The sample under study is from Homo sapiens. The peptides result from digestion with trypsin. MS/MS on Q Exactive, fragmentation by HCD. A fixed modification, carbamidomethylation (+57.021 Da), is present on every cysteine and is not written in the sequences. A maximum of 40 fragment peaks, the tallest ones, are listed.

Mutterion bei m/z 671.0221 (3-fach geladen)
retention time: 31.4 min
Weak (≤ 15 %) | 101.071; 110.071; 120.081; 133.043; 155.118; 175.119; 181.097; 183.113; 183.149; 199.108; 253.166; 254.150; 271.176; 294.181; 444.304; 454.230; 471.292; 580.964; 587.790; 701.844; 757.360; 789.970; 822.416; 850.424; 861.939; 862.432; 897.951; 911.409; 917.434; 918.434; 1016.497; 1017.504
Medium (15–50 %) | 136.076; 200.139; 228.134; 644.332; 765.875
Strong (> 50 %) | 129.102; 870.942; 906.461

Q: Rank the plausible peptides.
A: AKAPIQDIWYHEDRIR
Estimated probability: 99%

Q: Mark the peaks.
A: 870.942 = y13²⁺; 906.461 = y14²⁺; 200.139 = b2; 765.875 = y11²⁺; 136.076 = immonium Y; 644.332 = y9²⁺; 822.416 = y12²⁺; 271.176 = b3; 580.964 = y13³⁺; 862.432 = b14²⁺; 897.951 = y14-NH3²⁺; 175.119 = y1; 444.304 = y3; 253.166 = b3-H2O; 701.844 = y10²⁺; 110.071 = immonium H; 757.360 = y11-NH3²⁺; 101.071 = immonium Q; 183.113 = b2-NH3; 861.939 = y13-H2O²⁺; 587.790 = y8²⁺; 454.230 = int(PIQD); 254.150 = b3-NH3